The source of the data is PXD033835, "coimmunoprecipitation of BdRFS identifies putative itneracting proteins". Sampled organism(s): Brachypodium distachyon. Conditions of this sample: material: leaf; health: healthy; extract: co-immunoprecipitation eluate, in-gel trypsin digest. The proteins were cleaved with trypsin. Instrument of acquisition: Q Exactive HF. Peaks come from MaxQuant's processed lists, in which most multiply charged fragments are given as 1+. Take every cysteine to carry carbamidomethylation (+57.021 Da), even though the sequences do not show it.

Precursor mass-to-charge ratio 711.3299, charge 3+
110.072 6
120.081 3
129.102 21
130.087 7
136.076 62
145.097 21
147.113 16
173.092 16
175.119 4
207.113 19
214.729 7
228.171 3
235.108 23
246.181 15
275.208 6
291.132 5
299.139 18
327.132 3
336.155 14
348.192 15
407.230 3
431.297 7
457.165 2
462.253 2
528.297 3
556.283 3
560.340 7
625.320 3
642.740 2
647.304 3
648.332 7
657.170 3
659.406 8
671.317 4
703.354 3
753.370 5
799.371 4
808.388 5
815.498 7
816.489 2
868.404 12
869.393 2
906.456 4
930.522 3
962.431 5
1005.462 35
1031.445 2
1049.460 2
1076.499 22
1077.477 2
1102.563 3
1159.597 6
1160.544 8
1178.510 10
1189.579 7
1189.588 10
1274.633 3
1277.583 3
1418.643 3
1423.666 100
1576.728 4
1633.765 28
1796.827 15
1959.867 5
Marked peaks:
147.113 → y1 +K
275.208 → y2 +K
431.297 → y4 +GV
560.340 → y5 +E
659.406 → y6 +V
815.498 → y8 +GV
930.522 → y9 +D
1102.563 → y11 +GD
1159.597 → y12 +G
1274.633 → y13 +D
1633.765 → y18
1796.827 → y19 +Y
173.092 → b2 +TA
336.155 → b3 +Y
129.102 → y1-H2O
130.087 → y1-NH3
808.388 → y18-H2O 2+
145.097 → a2
136.076 → imm Y
Top hit: TAYYGGTGSDGGDDGVVEGVKK - high
Modified residues: none; Chemical formula: C90H138N24O36; Calculated monoisotopic mass: 2130.9706 Da; Precursor error: -1.3 ppm; Cleavages seen: 13 of 21; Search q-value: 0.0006; Taxon: Brachypodium distachyon; Peptide ends: one end was not made by the enzyme